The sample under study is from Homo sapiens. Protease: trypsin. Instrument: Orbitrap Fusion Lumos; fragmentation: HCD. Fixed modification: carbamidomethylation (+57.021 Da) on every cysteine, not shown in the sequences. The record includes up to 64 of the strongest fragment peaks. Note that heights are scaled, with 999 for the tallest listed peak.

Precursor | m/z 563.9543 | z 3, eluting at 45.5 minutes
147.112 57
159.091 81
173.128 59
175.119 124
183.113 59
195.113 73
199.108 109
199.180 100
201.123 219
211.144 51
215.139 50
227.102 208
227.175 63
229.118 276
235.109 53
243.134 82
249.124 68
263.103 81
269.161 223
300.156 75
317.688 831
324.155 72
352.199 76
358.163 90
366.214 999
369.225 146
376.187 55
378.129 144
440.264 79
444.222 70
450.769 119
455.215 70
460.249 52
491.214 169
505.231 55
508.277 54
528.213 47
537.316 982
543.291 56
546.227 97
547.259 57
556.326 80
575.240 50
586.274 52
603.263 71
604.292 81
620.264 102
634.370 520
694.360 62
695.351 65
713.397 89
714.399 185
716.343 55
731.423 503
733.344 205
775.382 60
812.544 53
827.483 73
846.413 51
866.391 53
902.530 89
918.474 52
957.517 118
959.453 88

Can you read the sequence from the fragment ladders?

Precursor m/z = 563.9543, charge = 3+, neutral mass = 1688.841 Da.

y series, C-terminal residue first, counted from water plus a proton (19.018):
y1 175.119: +156.101 = R
y3 369.225: +194.106 = a gap consistent with P + P
y4 440.264: +71.039 = A
y5 537.316: +97.052 = P
y6 634.370: +97.054 = P
y7 731.423: +97.053 = P
y9 957.517: +226.094 = perhaps E + P (order unknown)
Step from the last y ion to MH+: 732.33 = a gap that this step does not resolve

b series from the N-terminal end, starting value H+ (1.007):
b2 229.118: +228.111 = perhaps D + L/I, or E + V, or M + P (order unknown)
b3 376.187: +147.069 = F
b4 491.214: +115.027 = D
b5 604.292: +113.078 = L/I
b6 733.344: +129.052 = E

Combined: {228.111}FDLE{226.094}PPPA{194.106}R. These steps give only the mass of each gap. L stands for leucine or isoleucine, which have the same mass.

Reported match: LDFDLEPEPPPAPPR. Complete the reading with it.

LD weighs 228.111, for the gap of 228.111.
PE weighs 226.095, for the gap of 226.094.
PP weighs 194.106, for the gap of 194.106.
Its calculated mass is 1688.841 Da, and the precursor gives 1688.841.

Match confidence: confident
Peaks accounted for: 175.119 y1, 369.225 y3, 440.264 y4, 537.316 y5, 269.161 y5++, 634.370 y6, 317.688 y6++, 731.423 y7, 366.214 y7++, 957.517 y9, 229.118 b2, 376.187 b3, 491.214 b4, 604.292 b5, 733.344 b6, 352.199 y3-NH3, 714.399 y7-NH3, 201.123 a2, 195.113 int PP, 199.108 int EP-CO, 215.139 int LE-CO, 227.102 int EP, 235.109 int DF-CO, 243.134 int LE, 263.103 int DF, 324.155 int PEP, 358.163 int DLE, 378.129 int DFD, 455.215 int DLEP, 505.231 int FDLE